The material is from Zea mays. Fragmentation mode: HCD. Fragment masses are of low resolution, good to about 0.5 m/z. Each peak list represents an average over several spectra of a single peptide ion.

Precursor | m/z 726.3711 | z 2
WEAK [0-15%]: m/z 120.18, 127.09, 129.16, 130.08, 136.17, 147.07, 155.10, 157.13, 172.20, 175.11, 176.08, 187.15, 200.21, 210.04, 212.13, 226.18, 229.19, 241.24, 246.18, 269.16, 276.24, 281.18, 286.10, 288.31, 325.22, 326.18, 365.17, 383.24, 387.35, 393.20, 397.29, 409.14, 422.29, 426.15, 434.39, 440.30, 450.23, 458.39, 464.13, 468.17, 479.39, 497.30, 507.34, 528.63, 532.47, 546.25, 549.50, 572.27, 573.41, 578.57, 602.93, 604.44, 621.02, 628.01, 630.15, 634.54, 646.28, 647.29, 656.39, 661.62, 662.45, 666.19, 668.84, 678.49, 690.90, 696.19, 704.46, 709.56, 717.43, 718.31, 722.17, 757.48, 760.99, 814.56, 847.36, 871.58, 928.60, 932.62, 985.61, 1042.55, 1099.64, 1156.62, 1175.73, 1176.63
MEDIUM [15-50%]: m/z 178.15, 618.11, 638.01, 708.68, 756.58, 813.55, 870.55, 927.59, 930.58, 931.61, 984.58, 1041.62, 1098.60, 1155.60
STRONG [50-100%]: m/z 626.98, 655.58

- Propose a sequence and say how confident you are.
  * AAGPGGGGGGGPSNAVLR (confidence 0.99)

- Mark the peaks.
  {"y1-H2O": 157.13, "a3": 172.20, "y1": 175.11, "b3": 200.21, "a4": 269.16, "y2": 288.31, "a5": 326.18, "a6": 383.24, "y3": 387.35, "b6-H2O": 393.20, "b7-H2O": 450.23, "y4": 458.39, "a8": 497.30, "b8-H2O": 507.34, "y15++": 626.98, "y16++": 655.58, "y17++": 690.90, "precursor-H2O++": 717.43, "y7": 756.58, "y7 isotope": 757.48, "y8": 813.55, "y8 isotope": 814.56, "y9": 870.55, "y9 isotope": 871.58, "y10": 927.59, "y10 isotope": 928.60, "y11": 984.58, "y11 isotope": 985.61, "y12": 1041.62, "y12 isotope": 1042.55, "y13": 1098.60, "y13 isotope": 1099.64, "y14": 1155.60, "y14 isotope": 1156.62}

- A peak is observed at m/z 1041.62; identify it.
  The peak at m/z 1041.62 is y12: the last 12 residues (GGGGGPSNAVLR), charge 1+.

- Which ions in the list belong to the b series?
  b3.

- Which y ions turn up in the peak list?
  y1, y2, y3, y4, y7, y8, y9, y10, y11, y12, y13, y14, y15, y16 and y17.